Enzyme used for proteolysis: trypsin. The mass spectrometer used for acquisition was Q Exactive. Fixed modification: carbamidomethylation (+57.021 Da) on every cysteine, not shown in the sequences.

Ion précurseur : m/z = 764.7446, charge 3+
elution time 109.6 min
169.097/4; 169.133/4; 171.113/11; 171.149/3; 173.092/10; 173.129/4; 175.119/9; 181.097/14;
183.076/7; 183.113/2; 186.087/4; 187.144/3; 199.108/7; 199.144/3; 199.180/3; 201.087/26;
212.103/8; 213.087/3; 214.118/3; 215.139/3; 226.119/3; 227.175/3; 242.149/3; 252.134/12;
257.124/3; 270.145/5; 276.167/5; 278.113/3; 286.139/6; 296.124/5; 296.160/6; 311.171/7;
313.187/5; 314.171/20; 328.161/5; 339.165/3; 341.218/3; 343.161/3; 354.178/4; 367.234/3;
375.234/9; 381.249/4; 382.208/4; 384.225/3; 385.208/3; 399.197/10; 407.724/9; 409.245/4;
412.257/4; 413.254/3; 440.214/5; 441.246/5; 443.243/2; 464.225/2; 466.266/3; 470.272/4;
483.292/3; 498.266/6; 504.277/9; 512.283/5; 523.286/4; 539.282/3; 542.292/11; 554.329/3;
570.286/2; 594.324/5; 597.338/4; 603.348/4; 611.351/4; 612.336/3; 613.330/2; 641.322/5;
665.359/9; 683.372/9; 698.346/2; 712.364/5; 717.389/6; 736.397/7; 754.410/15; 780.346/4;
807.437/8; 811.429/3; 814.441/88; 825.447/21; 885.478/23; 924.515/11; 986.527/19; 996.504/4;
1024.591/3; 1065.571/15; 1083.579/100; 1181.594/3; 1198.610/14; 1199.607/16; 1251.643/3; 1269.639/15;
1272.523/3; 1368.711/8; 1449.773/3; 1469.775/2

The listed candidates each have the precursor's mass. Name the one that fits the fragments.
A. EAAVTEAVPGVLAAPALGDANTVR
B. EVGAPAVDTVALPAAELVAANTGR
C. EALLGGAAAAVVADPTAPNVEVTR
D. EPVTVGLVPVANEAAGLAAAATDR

Answer: C

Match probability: 99%
Assigned peaks: {"169.097": "AP internal", "171.113": "LG internal", "171.149": "VV-CO internal", "173.092": "a2", "175.119": "y1", "181.097": "PT-H2O internal", "183.076": "b2-H2O", "186.087": "GGA internal", "199.108": "PT internal", "199.144": "VV internal", "199.180": "LL-CO internal", "201.087": "b2", "212.103": "PN internal", "213.087": "DP internal", "214.118": "NV internal", "227.175": "LL internal", "242.149": "AAV internal", "252.134": "PTA-H2O internal", "257.124": "GGAA internal", "270.145": "PTA internal", "276.167": "y2", "286.139": "VAD internal", "296.160": "b3-H2O", "311.171": "PNV internal", "313.187": "AAAV internal", "314.171": "b3", "341.218": "LLGG internal", "343.161": "NVE internal", "375.234": "y3", "382.208": "APNV internal", "385.208": "VVAD internal", "407.724": "y7^2+", "409.245": "b4-H2O", "440.214": "PNVE internal", "443.243": "y8^2+", "466.266": "b5-H2O", "504.277": "y4", "523.286": "b6-H2O", "539.282": "PNVEV internal", "542.292": "y10^2+", "594.324": "b7-H2O", "603.348": "y5", "612.336": "b7", "665.359": "b8-H2O", "683.372": "b8", "717.389": "y6", "736.397": "b9-H2O", "754.410": "b9", "807.437": "b10-H2O", "814.441": "y7", "825.447": "b10", "885.478": "y8", "924.515": "b11", "986.527": "y9", "1065.571": "y10-H2O", "1083.579": "y10", "1198.610": "y11", "1199.607": "y11 isotope", "1251.643": "y12-H2O", "1269.639": "y12", "1368.711": "y13", "1449.773": "y14-H2O"}